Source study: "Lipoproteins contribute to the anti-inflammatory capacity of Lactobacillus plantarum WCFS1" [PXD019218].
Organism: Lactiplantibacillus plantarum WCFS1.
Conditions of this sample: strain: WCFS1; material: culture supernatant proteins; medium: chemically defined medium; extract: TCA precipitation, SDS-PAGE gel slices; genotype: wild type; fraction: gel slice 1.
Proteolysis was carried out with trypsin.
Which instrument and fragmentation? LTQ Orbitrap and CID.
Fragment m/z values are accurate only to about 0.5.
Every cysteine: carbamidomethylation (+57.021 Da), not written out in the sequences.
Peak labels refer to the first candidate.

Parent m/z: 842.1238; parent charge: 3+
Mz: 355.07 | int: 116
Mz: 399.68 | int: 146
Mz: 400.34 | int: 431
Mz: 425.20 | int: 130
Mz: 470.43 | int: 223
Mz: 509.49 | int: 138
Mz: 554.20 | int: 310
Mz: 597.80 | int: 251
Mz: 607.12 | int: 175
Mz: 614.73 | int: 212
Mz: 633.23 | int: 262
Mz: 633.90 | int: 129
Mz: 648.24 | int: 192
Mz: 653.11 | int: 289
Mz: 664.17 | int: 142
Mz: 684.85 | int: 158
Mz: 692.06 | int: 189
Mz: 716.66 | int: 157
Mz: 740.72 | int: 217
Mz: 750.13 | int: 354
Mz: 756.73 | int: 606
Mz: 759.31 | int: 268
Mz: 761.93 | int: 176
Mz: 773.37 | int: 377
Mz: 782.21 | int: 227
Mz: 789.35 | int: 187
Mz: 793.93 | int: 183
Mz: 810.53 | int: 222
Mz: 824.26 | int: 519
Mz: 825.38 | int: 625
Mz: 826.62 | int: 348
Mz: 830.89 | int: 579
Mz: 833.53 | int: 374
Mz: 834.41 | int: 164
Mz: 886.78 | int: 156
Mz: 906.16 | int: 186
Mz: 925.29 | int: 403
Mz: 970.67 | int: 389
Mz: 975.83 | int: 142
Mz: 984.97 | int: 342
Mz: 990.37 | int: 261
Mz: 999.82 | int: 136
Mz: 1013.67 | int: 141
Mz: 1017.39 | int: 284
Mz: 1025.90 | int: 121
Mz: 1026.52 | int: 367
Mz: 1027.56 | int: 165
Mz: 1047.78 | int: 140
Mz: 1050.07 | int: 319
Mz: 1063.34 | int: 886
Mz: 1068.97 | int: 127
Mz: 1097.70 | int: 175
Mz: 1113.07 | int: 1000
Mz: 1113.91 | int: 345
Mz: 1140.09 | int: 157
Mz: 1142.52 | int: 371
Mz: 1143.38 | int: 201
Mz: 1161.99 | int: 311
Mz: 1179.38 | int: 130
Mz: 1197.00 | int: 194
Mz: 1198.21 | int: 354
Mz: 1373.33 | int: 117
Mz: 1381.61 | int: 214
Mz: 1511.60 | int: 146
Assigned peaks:
825.38,y8
470.43,y9^2+
1026.52,y10
692.06,y14^2+
1511.60,y15
756.73,y15^2+
1063.34,y21^2+
1113.07,y22^2+
400.34,b3
1013.67,b9
1142.52,b10
750.13,b14^2+
1068.97,b20^2+
1027.56,y10 isotope
1143.38,b10 isotope
Sequence: YHVSVDKIAEAN(deam)GLSNPNLIIAGK
Match confidence: 0.85
Next best: anything else, probability 0.15
Formula: C112H182N30O36 | Calculated mass: 2523.3333 Da | Precursor mass error: +6.4 ppm | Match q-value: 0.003 | Species: Lactiplantibacillus plantarum | Measured neutral mass: 2523.350 Da | Order taken from the database: Y1-H2, S4-A9, A11-L14, P17-I20, I21-K24